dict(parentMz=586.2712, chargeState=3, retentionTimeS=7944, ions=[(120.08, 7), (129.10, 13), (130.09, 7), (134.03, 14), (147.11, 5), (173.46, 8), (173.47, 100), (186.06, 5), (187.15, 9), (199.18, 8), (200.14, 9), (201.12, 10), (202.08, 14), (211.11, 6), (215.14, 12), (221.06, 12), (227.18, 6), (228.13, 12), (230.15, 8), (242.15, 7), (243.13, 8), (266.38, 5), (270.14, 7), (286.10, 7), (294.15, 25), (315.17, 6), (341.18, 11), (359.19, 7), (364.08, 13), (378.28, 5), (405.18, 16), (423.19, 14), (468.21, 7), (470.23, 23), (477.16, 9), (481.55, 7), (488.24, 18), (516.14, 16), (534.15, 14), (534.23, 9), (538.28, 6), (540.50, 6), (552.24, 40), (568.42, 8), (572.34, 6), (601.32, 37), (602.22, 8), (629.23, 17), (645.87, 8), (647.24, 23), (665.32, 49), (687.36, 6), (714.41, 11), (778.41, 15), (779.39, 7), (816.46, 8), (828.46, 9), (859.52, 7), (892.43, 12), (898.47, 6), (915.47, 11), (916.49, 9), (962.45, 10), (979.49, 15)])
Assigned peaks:
147.11,y1
294.15,y2
423.19,y3
552.24,y4
665.32,y5
778.41,y6
892.43,y7
979.49,y8
364.08,b3
129.10,y1-18
130.09,y1-17
230.15,y2-64
359.19,y3-64
405.18,y3-18
488.24,y4-64
534.23,y4-18
601.32,y5-64
962.45,y8-17
538.28,y9-17(2+)
534.15,b5-18
647.24,b6-18
134.03,a1
221.06,a2
315.17,internal-LSN
Match: C[Carboxymethyl]SDSTLLSNLLEEM[Oxidation]K
Chance of being right: 0.99
PTMs: carboxymethylation on C1 and oxidation on M14
Theoretical neutral mass: 1755.7907 Da
Matched intensity: 46%
Protein: AP-3 complex subunit delta-1 (AP3D1, O14617)
Location: 1133-1147
Species: Homo sapiens
Order not shown by the fragments: C1-D3, S4-L7

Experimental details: Sample from Homo sapiens. Sample details: material: immortalized podocytes, streptavidin pulldown. Proteins were cut into peptides with trypsin. Instrument of acquisition: Orbitrap Fusion.